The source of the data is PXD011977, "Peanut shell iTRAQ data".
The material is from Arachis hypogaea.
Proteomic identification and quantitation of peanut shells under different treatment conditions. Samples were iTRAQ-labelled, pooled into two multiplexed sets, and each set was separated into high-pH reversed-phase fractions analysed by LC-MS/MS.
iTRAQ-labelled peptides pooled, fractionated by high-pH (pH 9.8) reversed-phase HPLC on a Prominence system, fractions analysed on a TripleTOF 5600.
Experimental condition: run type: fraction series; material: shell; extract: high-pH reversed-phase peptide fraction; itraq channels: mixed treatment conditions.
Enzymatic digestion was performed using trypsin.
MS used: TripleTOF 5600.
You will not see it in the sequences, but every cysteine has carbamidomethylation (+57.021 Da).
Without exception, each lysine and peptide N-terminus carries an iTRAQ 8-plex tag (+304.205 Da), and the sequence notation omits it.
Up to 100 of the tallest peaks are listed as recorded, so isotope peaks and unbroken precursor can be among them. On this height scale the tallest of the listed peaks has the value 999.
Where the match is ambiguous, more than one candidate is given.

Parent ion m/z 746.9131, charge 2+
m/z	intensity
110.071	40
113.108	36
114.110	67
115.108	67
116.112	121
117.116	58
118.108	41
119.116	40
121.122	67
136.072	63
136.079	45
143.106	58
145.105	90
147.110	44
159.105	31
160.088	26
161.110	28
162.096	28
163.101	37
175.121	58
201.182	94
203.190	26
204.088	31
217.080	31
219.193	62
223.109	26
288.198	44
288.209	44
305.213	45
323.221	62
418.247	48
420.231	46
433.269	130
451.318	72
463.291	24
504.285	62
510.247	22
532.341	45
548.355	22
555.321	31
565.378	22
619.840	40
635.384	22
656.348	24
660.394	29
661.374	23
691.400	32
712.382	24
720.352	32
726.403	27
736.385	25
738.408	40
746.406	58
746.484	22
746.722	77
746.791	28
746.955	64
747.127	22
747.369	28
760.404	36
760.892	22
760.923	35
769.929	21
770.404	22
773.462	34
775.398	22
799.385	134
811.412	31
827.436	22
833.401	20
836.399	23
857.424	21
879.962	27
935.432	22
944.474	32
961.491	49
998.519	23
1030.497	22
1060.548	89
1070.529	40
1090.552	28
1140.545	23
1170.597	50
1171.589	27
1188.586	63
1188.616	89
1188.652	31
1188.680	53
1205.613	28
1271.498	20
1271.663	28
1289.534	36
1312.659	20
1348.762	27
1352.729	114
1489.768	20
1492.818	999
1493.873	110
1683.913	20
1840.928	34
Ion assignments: 175.121 y1 +R, 288.198 y2 +I, 504.285 y4 +SE, 720.352 y6 +SE, 961.491 y8 +QL, 1060.548 y9 +V, 433.269 b1 +Q, 532.341 b2 +V, 660.394 b3 +Q, 1205.613 b8, 944.474 y8-NH3, 1188.616 b8-NH3, 738.408 parent-NH3^2, 1492.818 parent, 305.213 whole tag, 113.108 tag reporter, 114.110 tag reporter, 115.108 tag reporter, 116.112 tag reporter, 117.116 tag reporter, 118.108 tag reporter, 119.116 tag reporter, 121.122 tag reporter
Peptide call: QVQLSESEIR (99%)
Formula: C56[13C]7H109N18[15N]O22
Calculated mass: 1491.8200 Da
Matched intensity: 43%
Bond coverage: 7 of 9
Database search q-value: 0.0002
Residues the ladder does not order: S5-E6, S7-E8